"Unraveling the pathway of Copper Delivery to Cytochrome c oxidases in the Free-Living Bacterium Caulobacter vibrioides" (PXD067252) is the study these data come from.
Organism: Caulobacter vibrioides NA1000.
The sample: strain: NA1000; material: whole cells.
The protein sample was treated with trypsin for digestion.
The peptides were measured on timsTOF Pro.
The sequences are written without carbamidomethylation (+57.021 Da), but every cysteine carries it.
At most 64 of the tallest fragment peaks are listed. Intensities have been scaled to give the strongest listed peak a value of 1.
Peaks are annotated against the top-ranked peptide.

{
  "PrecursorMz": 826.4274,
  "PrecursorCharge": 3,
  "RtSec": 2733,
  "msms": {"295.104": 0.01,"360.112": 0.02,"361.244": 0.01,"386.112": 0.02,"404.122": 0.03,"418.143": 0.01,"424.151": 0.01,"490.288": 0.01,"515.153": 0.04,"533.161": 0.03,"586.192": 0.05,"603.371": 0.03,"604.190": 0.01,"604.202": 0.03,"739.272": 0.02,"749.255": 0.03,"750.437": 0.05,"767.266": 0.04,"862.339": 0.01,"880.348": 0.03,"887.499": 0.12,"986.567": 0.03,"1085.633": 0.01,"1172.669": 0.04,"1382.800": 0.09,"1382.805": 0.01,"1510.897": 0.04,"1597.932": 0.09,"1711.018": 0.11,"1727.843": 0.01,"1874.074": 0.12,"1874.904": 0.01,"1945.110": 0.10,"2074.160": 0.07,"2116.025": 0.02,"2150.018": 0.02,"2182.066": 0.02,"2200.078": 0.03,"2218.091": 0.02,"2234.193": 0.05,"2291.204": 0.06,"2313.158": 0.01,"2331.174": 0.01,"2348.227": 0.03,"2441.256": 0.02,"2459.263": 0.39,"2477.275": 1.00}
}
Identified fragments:
y3+ +TIK	361.244
y4+ +E	490.288
y5+ +L	603.371
y6+ +F	750.437
y7+ +H	887.499
y8+ +V	986.567
y9+ +V	1085.633
y10+ +S	1172.669
y12+ +PI	1382.805
y13+ +K	1510.897
y14+ +S	1597.932
y15+ +I	1711.018
y16+ +Y	1874.074
y17+ +A	1945.110
y18+ +E	2074.160
y19+ +C	2234.193
y20+ +G	2291.204
y21+ +G	2348.227
b4+	404.122
b5+ +E	533.161
b6+ +A	604.202
b7+ +Y	767.266
b8+ +I	880.348
b16+	1727.843
b17+ +F	1874.904
b20+ +LET	2218.091
b21+ +I	2331.174
b4-H2O+	386.112
b5-H2O+	515.153
b6-H2O+	586.192
b7-H2O+	749.255
b8-H2O+	862.339
b20-H2O+	2200.078
b21-H2O+	2313.158
a7+	739.272
precursor+	2477.275
Putative peptide: EGGCEAYISKPISVVHFLETIK - near certain
Chemical formula: C112H177N27O34S
Theoretical neutral mass: 2476.2672 Da
Mass error: -2.8 ppm
Explained intensity: 80%
Backbone bonds with an ion: 20 of 21
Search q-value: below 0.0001
Source protein: Response regulator receiver protein DivK (divK, A0A0H3C9D0)
Species: Caulobacter vibrioides
Precursor neutral mass: 2476.260 Da
Residues whose order the peaks leave open: P11-I12